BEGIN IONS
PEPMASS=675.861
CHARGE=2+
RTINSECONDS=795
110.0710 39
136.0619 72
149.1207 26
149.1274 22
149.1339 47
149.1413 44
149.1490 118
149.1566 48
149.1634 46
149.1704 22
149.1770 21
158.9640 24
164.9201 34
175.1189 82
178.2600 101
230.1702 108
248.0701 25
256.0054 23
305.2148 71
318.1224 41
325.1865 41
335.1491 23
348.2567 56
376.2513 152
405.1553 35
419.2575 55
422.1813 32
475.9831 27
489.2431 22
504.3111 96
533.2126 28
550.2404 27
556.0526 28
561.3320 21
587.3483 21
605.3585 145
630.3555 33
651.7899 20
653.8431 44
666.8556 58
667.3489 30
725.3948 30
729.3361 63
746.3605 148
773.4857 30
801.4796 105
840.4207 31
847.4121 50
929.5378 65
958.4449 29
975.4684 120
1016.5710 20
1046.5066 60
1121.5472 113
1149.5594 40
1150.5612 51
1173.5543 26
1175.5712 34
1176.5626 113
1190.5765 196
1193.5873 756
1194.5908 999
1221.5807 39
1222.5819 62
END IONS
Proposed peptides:
- [TMTpro]-AQTPVQSC[Carbamidomethyl]R (99%)
Formula: C49[13C]7H96N16[15N]2O18S
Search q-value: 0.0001
Protein match: Endoglin (Eng, Q63961)
Location: 202-210
Organism: Mus musculus
Stretches of unproven order: P4-V5
Peak annotations:
mz,ion
376.2513,b1
746.3605,y6
605.3585,b3
975.4684,y8
801.4796,b5
504.3111,b2
175.1189,y1
305.2148,tag ion
929.5378,b6
729.3361,y6-NH3
666.8556,p-H2O 2+
348.2567,a1
847.4121,y7
325.1865,internal PVQ
318.1224,y2-NH3
405.1553,y3-NH3
422.1813,y3
667.3489,p-NH3 2+
773.4857,a5
958.4449,y8-NH3
533.2126,y4-NH3
550.2404,y4
335.1491,y2
587.3483,b3-H2O
1016.5710,b7

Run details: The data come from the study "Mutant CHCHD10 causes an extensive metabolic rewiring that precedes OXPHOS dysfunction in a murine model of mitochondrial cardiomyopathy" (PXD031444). Origin (species): Mus musculus. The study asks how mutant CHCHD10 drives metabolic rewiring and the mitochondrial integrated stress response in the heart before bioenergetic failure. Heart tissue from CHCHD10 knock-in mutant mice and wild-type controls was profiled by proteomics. Sample conditions: material: heart. Digestion was done with trypsin. Recorded with HCD fragmentation (instrument: Orbitrap Fusion Lumos).